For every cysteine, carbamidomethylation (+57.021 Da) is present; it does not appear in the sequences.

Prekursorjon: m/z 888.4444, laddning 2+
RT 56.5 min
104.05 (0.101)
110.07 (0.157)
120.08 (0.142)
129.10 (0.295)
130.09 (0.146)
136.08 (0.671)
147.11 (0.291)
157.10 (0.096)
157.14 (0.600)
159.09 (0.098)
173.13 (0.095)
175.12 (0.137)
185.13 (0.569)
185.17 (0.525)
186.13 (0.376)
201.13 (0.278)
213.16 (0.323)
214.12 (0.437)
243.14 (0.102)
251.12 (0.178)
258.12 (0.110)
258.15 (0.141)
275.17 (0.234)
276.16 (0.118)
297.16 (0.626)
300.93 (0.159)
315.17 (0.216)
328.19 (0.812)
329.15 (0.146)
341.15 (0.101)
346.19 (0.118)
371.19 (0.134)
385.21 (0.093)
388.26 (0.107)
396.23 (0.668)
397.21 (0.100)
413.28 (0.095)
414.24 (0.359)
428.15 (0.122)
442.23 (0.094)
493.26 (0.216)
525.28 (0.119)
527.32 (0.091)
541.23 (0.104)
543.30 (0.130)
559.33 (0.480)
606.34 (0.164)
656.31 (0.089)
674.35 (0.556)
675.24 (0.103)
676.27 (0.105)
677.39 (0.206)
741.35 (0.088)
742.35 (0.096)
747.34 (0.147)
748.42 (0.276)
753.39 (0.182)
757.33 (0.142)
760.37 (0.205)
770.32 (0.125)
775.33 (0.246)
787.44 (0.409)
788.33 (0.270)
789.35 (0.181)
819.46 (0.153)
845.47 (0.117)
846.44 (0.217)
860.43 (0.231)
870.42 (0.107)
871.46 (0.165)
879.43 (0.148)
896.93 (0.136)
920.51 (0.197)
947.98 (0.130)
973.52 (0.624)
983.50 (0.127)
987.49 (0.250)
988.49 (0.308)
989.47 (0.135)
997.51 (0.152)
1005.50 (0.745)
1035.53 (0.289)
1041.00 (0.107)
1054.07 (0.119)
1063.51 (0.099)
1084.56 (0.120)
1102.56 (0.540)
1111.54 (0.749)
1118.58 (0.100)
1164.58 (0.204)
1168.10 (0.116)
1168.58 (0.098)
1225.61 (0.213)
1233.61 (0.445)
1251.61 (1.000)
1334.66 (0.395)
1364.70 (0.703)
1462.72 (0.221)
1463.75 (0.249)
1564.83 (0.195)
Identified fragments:
y1 +K 147.11
y3 +GA 275.17
y4 +L 388.26
y6 +GN 559.33
y7 +D 674.35
y8 +I 787.44
y9 +W 973.52
y10 +E 1102.56
y11 +M 1233.61
y12 +T 1334.66
y14 +GA 1462.72
b2 +AL 185.13
b4 +EG 371.19
b5 +A 442.23
y1-18 129.10
y1-17 130.09
y2-17 201.13
y3-17 258.15
y10-18 1084.56
b6-18 525.28
b7-18 656.31
a2 157.14
a5 414.24
M immonium 104.05
W immonium 159.09
Call: ALEGATMEWIDGNLGAK
ID confidence: confident, 99%
Runners-up: -
Formula: C77H122N20O26S; Theoretical neutral mass: 1774.8560 Da; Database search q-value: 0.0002; Residues whose order the peaks leave open: A1-L2, G12-N13, G15-A16

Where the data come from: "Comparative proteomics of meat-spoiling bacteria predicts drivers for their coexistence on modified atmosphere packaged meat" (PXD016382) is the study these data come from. Conditions of this sample: material: bacterial cells; medium: meat simulation medium; time: exponential growth phase. The peptides come from proteins digested with trypsin. The spectra come from Q Exactive HF-X, and fragmentation was by HCD.